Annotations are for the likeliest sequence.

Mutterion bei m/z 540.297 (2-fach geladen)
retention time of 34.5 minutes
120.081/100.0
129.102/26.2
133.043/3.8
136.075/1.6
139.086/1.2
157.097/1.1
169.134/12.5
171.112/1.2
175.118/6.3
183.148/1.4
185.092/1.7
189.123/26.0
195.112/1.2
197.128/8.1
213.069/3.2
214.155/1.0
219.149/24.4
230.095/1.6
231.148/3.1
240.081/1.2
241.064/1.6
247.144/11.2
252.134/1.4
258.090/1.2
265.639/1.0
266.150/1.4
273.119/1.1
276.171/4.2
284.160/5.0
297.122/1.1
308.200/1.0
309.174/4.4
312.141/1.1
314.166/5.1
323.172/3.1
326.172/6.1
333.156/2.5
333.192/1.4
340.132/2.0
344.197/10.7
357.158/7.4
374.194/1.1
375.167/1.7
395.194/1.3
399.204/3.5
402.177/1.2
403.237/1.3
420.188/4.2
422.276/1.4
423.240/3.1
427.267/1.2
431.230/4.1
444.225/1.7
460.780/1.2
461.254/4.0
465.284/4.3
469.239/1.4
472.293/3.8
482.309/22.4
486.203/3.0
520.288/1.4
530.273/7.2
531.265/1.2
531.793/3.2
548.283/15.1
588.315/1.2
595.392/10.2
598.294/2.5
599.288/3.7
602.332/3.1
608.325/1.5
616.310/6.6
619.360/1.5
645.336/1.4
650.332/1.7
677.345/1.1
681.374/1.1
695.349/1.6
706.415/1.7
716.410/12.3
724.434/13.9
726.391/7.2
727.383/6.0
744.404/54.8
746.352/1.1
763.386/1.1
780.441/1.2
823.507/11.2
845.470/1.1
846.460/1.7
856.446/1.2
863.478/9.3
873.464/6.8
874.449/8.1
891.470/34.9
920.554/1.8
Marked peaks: 189.123 is y2 +VA, 276.171 is b2 +KF, 333.192 is b3 +G, 461.254 is b4 +Q, 548.283 is b5 +S, 645.336 is b6 +P, 323.172 is b6^2, 744.404 is b7 +V, 891.470 is b8 +F, 171.112 is y2-H2O, 444.225 is b4-NH3, 530.273 is b5-H2O, 265.639 is b5-H2O^2, 314.166 is b6-H2O^2, 726.391 is b7-H2O, 727.383 is b7-NH3, 873.464 is b8-H2O, 874.449 is b8-NH3, 520.288 is a5, 716.410 is a7, 863.478 is a8, 157.097 is internal SP-CO, 169.134 is internal PV-CO, 185.092 is internal SP, 197.128 is internal PV, 219.149 is internal VF-CO, 247.144 is internal VF, 266.150 is internal SPV-H2O, 273.119 is internal GQS, 284.160 is internal SPV, 333.156 is internal FGQ, 344.197 is internal PVF, 420.188 is internal FGQS, 431.230 is internal SPVF, 120.081 is Imm-F
Putative peptide: KFGQSPVFVA [firm]
Calculated mass: 1078.5811 Da; Share of listed intensity explained: 66%; Precursor neutral mass: 1078.579 Da; Specificity: one end was not made by the enzyme

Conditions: The specimen is from Arabidopsis thaliana. The digest was prepared with trypsin. MS/MS on Q Exactive, fragmentation by HCD.